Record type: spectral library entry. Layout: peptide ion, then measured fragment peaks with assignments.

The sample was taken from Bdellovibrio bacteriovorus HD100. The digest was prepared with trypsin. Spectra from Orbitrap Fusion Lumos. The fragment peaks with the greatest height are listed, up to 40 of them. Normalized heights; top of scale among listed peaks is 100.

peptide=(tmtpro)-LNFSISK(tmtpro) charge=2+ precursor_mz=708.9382
226.82: 44
230.17: 42
233.18: 9
305.21: 50 whole tag
323.23: 8
388.29: 13
390.30: 44 a1
418.30: 90 b1
420.24: 8
451.32: 58 y1
504.34: 9 a2
532.34: 67 b2
538.35: 100 y2
632.32: 18
651.43: 47
679.41: 51 b3
699.93: 13 precursor-H2O++
700.43: 20 precursor-NH3++
738.46: 65 y4
745.40: 13
748.43: 15 b4-H2O
766.44: 77 b4
851.53: 16 a5
861.52: 21 b5-H2O
871.89: 16
879.52: 58 b5
885.53: 31 y5
928.43: 9
966.55: 29 b6
984.57: 14
999.58: 70 y6
1112.66: 21
1185.70: 9
1187.70: 23
1242.72: 12
1243.72: 14
1255.73: 83
1257.73: 90
1258.74: 99
1261.75: 87
P(correct): 99%

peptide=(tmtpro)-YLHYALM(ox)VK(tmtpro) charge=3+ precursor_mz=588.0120
110.07: 48 Imm-H
226.81: 3
226.83: 9
230.17: 8
301.13: 4 internal HY
305.21: 15 whole tag
323.23: 4
345.72: 12
359.71: 86 b3++
388.29: 3
389.30: 5
390.30: 17
417.30: 15
418.30: 42
427.25: 9
441.25: 35 b4++
451.32: 56 y1
468.28: 35 b1
476.76: 40 b5++
517.37: 24
533.31: 8 b6++
550.39: 36 y2
553.37: 6 a2
581.36: 100 b2
606.82: 4 b7++
633.43: 24 y3-CH4SO
690.43: 9 a3
697.42: 12 y3
718.42: 30 b3
746.51: 16 y4-CH4SO
758.52: 4
759.52: 21
760.52: 32
769.45: 4
810.50: 5 y4
817.55: 12 y5-CH4SO
952.52: 4 b5
1016.68: 5
1018.68: 5
1021.70: 4
P(correct): 99%

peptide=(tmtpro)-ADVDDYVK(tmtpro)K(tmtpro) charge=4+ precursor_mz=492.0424
136.08: 49 Imm-Y
215.10: 3 internal DV
226.81: 10
226.83: 7
230.17: 5
231.06: 3 internal DD
235.14: 5
251.10: 5 internal DY-CO
279.10: 3 internal DY
305.21: 17 whole tag
376.25: 12 b1
388.29: 17
441.81: 12
442.31: 100 y2++
451.32: 39 y1
461.30: 11
532.38: 5 internal VK(tmtpro)
562.35: 2 a3
573.38: 11 y4++
590.34: 23 b3
630.89: 9 y5++
688.40: 3 y6++
705.37: 15 b4
722.49: 9
723.48: 4
724.49: 5
725.49: 9
727.50: 8
728.50: 11
802.39: 4 b5-H2O
820.40: 70 b5
821.56: 4
823.55: 5
824.56: 5
826.57: 6
827.57: 7
955.47: 4 a6
983.46: 8 b6
987.62: 3
1156.04: 2
P(correct): 99%